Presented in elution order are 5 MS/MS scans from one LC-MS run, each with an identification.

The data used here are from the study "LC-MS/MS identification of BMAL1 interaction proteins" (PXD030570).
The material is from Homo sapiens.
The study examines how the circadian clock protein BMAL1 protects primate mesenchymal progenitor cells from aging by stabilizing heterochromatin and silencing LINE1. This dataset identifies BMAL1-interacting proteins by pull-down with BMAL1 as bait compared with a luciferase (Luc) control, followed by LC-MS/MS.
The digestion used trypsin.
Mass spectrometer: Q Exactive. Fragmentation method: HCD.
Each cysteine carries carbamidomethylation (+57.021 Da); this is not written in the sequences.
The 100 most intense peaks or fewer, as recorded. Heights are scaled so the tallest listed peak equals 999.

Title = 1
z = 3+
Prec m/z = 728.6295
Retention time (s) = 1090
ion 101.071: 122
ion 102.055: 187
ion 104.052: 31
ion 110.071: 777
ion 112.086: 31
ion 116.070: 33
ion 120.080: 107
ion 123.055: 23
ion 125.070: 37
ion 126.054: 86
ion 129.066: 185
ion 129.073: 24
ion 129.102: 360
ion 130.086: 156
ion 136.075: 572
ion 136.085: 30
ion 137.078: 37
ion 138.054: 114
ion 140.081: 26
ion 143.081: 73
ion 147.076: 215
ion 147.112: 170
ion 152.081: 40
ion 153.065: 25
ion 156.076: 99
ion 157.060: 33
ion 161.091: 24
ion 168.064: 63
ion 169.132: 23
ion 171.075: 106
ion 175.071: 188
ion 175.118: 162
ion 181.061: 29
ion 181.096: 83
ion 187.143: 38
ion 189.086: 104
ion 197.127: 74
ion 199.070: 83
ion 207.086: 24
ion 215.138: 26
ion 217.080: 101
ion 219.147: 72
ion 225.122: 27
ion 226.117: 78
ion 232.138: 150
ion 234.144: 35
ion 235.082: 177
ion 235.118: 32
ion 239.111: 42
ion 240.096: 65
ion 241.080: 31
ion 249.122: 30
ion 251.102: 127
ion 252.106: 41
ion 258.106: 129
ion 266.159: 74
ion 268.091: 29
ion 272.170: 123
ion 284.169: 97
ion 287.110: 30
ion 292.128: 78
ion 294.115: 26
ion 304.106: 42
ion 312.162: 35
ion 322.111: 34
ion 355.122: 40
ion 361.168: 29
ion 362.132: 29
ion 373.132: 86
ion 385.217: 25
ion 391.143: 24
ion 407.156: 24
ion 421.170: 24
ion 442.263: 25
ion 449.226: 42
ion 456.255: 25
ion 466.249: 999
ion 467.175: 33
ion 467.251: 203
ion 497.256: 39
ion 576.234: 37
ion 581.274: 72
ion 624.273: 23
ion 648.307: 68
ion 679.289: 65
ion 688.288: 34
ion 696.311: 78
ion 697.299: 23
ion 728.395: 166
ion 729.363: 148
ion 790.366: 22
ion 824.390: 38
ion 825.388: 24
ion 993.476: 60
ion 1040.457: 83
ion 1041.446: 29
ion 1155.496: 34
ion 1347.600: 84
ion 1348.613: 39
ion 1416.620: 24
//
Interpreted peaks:
mz,ion
175.118,y1
232.138,y2
466.249,y4
581.274,y5
696.311,y6
824.390,y7
1040.457,y9
1155.496,y10
175.071,b2
391.143,b4
449.226,y4-NH3
157.060,b2-H2O
258.106,b3-H2O
373.132,b4-H2O
147.076,a2
161.091,internal-ST-CO
171.075,internal-ST-H2O
189.086,internal-ST
199.070,internal-TD-H2O
217.080,internal-TD
235.118,internal-PH
292.128,internal-YQ
407.156,internal-DYQ
421.170,internal-YQE
467.175,internal-STDY
101.071,Imm-Q
102.055,Imm-E
104.052,Imm-M
110.071,Imm-H
112.086,Imm-R-NH3
136.075,Imm-Y
137.078,Imm-Y isotope
467.251,y4 isotope
825.388,y7 isotope
Proposed sequence: SSTDYQESMDTDKDDPHGR
Assignment confidence: high

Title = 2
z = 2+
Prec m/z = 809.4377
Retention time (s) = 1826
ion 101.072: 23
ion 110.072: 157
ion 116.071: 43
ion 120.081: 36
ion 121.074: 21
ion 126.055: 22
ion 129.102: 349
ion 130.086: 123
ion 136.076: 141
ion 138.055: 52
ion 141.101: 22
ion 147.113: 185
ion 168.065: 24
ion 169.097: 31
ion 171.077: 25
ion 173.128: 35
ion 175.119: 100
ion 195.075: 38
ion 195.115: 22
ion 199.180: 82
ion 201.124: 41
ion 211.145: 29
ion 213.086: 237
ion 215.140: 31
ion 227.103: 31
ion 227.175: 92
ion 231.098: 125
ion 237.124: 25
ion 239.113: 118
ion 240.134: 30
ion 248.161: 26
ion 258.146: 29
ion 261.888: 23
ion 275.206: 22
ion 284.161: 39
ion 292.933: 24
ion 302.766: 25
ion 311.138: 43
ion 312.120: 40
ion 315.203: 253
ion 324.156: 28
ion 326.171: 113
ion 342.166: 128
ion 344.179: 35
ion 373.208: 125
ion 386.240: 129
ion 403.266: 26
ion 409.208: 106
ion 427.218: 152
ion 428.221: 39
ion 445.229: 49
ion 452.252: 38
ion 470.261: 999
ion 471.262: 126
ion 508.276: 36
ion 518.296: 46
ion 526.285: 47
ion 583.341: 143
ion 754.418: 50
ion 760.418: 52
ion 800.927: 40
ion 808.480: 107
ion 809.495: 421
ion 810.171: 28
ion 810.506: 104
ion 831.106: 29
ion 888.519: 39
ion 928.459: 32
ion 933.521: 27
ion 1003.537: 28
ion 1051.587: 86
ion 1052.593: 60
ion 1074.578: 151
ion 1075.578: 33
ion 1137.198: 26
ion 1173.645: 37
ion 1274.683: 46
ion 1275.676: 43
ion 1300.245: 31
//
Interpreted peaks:
mz,ion
147.113,y1
275.206,y2
403.266,y3
518.296,y4
760.418,y6
888.519,y7
1003.537,y8
1074.578,y9
1173.645,y10
1274.683,y11
231.098,b2
344.179,b3
445.229,b4
129.102,y1-H2O
130.086,y1-NH3
386.240,y3-NH3
213.086,b2-H2O
326.171,b3-H2O
427.218,b4-H2O
526.285,b5-H2O
116.071,a1
800.927,precursor-NH3++
101.072,Imm-Q
428.221,b4-H2O isotope
1075.578,y9 isotope
1275.676,y11 isotope
Proposed sequence: [+42.0106]-TSLTVADKIEDQKK
Assignment confidence: fairly high

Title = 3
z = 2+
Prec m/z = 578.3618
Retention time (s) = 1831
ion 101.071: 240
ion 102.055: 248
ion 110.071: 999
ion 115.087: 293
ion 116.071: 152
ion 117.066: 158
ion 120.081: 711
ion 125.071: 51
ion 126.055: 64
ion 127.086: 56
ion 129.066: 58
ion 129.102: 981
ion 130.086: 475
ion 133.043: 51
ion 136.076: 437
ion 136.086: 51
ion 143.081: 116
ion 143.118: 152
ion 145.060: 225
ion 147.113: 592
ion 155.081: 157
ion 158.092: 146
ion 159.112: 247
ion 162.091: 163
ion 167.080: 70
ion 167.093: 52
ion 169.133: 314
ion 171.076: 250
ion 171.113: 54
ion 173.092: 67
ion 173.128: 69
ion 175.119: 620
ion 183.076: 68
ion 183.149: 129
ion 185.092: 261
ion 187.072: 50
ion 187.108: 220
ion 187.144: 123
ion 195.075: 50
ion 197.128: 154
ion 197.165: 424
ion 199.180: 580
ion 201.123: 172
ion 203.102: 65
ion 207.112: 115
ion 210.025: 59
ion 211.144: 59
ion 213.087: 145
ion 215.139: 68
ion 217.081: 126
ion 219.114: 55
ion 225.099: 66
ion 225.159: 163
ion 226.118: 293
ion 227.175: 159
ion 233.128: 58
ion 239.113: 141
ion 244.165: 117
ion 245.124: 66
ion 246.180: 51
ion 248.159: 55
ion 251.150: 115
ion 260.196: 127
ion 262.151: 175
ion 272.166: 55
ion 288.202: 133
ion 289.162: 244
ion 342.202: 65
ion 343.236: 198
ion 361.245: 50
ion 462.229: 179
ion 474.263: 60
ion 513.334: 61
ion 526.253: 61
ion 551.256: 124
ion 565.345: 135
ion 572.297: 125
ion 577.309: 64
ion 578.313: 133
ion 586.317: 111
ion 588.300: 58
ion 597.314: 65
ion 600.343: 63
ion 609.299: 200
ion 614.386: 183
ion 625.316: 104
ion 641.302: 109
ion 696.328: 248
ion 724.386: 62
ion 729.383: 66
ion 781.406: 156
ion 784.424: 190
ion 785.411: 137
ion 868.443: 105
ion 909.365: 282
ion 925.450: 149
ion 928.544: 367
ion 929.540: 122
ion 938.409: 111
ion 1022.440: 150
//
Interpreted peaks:
mz,ion
147.113,y1
246.180,y2
343.236,y3
513.334,y5
614.386,y6
928.544,y9
227.175,b2
342.202,b3
129.102,y1-H2O
130.086,y1-NH3
199.180,a2
929.540,y9 isotope
Proposed sequence: LIDAKTGLPVK with an M+1 precursor
Assignment confidence: high

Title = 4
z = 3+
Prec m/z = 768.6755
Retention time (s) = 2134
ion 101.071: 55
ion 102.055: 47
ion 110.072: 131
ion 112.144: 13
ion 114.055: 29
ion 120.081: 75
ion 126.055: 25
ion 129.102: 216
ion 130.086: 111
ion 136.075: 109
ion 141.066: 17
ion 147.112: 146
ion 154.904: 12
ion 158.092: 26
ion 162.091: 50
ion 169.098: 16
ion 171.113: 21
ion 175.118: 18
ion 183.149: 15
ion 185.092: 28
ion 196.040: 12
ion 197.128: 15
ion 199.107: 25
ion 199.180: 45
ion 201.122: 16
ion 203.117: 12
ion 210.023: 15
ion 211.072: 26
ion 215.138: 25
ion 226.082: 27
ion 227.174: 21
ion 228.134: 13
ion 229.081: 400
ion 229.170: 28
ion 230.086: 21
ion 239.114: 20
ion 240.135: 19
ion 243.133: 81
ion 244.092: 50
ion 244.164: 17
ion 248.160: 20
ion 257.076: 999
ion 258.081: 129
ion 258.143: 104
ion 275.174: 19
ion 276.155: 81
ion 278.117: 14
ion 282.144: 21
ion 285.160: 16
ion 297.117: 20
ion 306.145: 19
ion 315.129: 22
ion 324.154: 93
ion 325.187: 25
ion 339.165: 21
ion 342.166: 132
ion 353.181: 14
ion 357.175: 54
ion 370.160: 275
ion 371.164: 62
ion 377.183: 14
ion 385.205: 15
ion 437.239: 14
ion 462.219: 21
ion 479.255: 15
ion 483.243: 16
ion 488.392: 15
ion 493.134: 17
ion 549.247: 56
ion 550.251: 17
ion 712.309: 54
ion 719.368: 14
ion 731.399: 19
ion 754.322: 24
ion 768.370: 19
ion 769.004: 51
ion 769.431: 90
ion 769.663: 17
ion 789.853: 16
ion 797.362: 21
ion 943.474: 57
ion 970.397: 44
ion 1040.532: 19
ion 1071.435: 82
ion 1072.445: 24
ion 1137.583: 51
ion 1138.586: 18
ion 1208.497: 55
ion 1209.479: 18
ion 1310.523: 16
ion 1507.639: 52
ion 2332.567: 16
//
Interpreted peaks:
mz,ion
147.112,y1
276.155,y2
462.219,y4
549.247,y5
712.309,y6
970.397,y8
1071.435,y9
1208.497,y10
1507.639,y13
754.322,y13++
789.853,y14++
257.076,b2
370.160,b3
483.243,b4
797.362,b7
129.102,y1-H2O
130.086,y1-NH3
258.143,y2-H2O
114.055,a1
229.081,a2
342.166,a3
169.098,internal-AP
171.113,internal-PT-CO
199.107,internal-PT
199.180,internal-II-CO
215.138,internal-IE-CO
226.082,internal-EN-H2O
227.174,internal-II
239.114,internal-TH
243.133,internal-IE
244.092,internal-EN
297.117,internal-ENA-H2O
315.129,internal-ENA
339.165,internal-IEN-H2O
357.175,internal-IEN
102.055,Imm-E
110.072,Imm-H
136.075,Imm-Y
230.086,a2 isotope
258.081,b2 isotope
371.164,b3 isotope
550.251,y5 isotope
1072.445,y9 isotope
Proposed sequence: [+26.0157]-DDIIENAPTTHTEEYSGEEK
Assignment confidence: fairly high

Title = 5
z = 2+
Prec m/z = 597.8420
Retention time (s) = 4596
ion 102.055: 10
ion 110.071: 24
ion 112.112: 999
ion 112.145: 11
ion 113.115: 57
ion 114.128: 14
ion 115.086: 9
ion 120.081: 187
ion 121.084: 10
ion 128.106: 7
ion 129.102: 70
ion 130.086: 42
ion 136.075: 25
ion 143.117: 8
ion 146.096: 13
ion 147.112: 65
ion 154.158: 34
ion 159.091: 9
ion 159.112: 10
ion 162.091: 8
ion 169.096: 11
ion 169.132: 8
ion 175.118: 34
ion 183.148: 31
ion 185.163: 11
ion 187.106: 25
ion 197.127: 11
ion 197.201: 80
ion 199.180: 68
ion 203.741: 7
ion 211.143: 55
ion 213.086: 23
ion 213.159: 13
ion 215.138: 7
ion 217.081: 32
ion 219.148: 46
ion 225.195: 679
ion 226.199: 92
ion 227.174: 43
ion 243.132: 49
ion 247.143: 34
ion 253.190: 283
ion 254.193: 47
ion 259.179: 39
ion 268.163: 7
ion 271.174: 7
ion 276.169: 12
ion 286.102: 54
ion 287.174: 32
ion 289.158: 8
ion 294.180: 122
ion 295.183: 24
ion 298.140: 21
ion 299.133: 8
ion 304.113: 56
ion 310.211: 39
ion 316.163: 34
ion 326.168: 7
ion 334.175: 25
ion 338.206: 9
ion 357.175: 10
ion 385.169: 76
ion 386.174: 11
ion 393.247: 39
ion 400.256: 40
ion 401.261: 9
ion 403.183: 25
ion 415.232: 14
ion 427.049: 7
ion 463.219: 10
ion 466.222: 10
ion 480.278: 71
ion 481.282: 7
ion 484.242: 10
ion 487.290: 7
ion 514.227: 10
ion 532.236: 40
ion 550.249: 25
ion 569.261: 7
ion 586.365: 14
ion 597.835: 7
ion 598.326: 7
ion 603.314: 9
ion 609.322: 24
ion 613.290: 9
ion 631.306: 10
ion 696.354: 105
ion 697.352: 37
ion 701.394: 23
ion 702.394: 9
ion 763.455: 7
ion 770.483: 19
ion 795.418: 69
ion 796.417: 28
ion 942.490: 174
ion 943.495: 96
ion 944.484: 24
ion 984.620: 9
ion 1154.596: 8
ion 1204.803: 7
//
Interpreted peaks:
mz,ion
147.112,y1
294.180,y2
393.247,y3
480.278,y4
609.322,y5
696.354,y6
795.418,y7
942.490,y8
253.190,b2
400.256,b3
129.102,y1-H2O
130.086,y1-NH3
276.169,y2-H2O
112.112,a1
225.195,a2
597.835,precursor++
159.112,internal-VS-CO
169.096,internal-VS-H2O
187.106,internal-VS
217.081,internal-SE
219.148,internal-FV-CO
247.143,internal-FV
286.102,internal-SES-H2O
304.113,internal-SES
316.163,internal-FVS-H2O
334.175,internal-FVS
403.183,internal-VSES
463.219,internal-FVSE
102.055,Imm-E
120.081,Imm-F
113.115,a1 isotope
121.084,Imm-F isotope
226.199,a2 isotope
254.193,b2 isotope
295.183,y2 isotope
401.261,b3 isotope
481.282,y4 isotope
697.352,y6 isotope
796.417,y7 isotope
943.495,y8 isotope
Proposed sequence: [+26.0157]-ILFVSESVFK
Assignment confidence: fairly high